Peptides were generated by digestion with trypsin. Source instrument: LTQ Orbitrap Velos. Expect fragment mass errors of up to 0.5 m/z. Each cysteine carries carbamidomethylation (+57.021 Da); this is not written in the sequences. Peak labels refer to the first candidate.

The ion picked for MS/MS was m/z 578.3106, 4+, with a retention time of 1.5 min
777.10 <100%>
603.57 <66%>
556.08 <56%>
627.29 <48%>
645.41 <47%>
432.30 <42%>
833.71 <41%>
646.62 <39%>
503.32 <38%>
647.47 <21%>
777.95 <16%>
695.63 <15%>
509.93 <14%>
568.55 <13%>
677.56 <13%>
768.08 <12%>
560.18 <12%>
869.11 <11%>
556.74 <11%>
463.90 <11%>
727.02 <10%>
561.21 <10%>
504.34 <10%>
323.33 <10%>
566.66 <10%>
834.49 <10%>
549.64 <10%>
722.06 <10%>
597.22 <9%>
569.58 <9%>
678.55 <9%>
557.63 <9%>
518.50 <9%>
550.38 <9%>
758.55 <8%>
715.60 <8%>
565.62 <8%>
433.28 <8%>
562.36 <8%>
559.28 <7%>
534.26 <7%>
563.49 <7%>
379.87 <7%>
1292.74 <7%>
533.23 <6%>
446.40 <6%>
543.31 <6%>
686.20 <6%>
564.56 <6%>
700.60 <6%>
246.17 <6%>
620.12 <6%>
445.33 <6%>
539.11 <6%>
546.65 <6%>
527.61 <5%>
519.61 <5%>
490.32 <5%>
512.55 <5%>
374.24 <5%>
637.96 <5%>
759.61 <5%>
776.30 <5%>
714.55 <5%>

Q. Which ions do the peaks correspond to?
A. 246.17 -> y2, 323.33 -> y7²⁺, 379.87 -> y8²⁺, 432.30 -> y4, 490.32 -> b8²⁺, 503.32 -> y5, 504.34 -> y5 iso1, 509.93 -> y10²⁺, 518.50 -> b13³⁺, 550.38 -> y11-H2O²⁺ or b14-H2O³⁺, 556.08 -> b14³⁺, 559.28 -> y11²⁺, 597.22 -> b10²⁺, 603.57 -> b16³⁺, 627.29 -> b17³⁺, 637.96 -> b11-H2O²⁺, 645.41 -> y7, 695.63 -> b12²⁺, 758.55 -> y8, 759.61 -> y8 iso1, 768.08 -> b13-H2O²⁺, 777.10 -> b13²⁺, 833.71 -> b14²⁺, 869.11 -> b15²⁺, 1292.74 -> b11

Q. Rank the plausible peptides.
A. EHALFMHLTLVPYLAAAGEVK, probability 0.99

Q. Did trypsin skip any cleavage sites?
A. It has none.

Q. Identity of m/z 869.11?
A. The peak at m/z 869.11 belongs to b15²⁺, i.e. the first 15 residues (EHALFMHLTLVPYLA), charge 2+.

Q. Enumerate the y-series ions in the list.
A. y2, y4, y5, y7, y8, y10 and y11.